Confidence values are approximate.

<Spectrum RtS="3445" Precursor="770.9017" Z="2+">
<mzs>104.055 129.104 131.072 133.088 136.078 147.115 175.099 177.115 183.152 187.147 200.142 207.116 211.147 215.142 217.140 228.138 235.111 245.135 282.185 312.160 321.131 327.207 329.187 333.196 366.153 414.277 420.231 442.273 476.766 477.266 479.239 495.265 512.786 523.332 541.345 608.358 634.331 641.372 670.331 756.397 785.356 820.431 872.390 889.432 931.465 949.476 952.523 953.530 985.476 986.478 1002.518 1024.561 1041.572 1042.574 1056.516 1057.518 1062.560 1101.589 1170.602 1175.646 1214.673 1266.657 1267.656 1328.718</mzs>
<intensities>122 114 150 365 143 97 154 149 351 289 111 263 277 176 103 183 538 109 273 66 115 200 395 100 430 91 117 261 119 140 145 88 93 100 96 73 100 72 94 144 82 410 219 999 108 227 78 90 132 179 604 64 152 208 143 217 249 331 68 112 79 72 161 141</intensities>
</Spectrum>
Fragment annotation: [(147.115, "y1"), (495.265, "y4"), (820.431, "y7"), (949.476, "y8"), (1062.560, "y9"), (1175.646, "y10"), (235.111, "b2"), (366.153, "b3"), (479.239, "b4"), (129.104, "y1-H2O"), (931.465, "y8-H2O"), (207.116, "a2"), (104.055, "imm(M)"), (136.078, "imm(Y)")]
Assignment: AYMLIEPDLSFNK (high)
Modified residues: none
Theoretical neutral mass: 1539.7643 Da
Mass error: +15.9 ppm
Intensity explained: 25%
Backbone bonds with an ion: 7 of 12
Source protein: Phosphoenolpyruvate-protein phosphotransferase (ptsP, A0A5F0N0H4)
Position in protein: 19-31
Neutral mass: 1539.789 Da
Residues whose order the peaks leave open: A1-Y2, P7-L9, S10-N12

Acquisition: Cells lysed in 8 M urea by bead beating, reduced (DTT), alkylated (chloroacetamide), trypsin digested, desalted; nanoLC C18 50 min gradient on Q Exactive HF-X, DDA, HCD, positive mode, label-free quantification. Conditions of this sample: material: bacterial cells; medium: meat simulation medium; time: exponential growth phase. Digestion protease: trypsin. Acquisition details: instrument Q Exactive HF-X, fragmentation HCD.